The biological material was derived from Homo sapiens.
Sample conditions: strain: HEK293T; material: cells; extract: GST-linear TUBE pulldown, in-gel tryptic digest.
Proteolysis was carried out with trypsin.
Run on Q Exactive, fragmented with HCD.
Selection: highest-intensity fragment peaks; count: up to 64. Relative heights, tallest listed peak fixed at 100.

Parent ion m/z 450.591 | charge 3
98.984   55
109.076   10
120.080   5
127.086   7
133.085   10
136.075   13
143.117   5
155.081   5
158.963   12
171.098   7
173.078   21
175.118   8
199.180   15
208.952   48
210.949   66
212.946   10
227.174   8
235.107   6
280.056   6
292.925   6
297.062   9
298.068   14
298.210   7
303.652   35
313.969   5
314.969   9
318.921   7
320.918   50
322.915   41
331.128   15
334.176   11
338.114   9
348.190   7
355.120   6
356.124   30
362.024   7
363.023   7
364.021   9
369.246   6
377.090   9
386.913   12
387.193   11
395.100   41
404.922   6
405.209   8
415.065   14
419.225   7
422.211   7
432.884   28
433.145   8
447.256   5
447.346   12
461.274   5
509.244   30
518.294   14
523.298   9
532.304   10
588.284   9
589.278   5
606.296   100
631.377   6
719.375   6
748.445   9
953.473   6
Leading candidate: LLAVYALPSW[Trp->Kynurenin]GR
Certainty: 85%
PTMs: oxidation to kynurenine on W10; Formula: C64H100N16O16; Explained intensity: 29%; Bond coverage: 8 of 11; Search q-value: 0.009; Protein: E3 ubiquitin-protein ligase RNF31 (RNF31, Q96EP0); Species: Homo sapiens; Order not fixed by the main ion series: Y5-A6, W10-G11
Fragment ions:
136.075	imm Y
175.118	y(1)
199.180	a(2)
227.174	b(2)
298.210	b(3)
303.652	y(5)^2
334.176	int. AVY
348.190	int. YAL
405.209	int. AVYA
422.211	y(3)
447.256	int. LAVY
509.244	y(4)
588.284	y(5)-H2O
606.296	y(5)
631.377	b(6)
719.375	y(6)
953.473	y(8)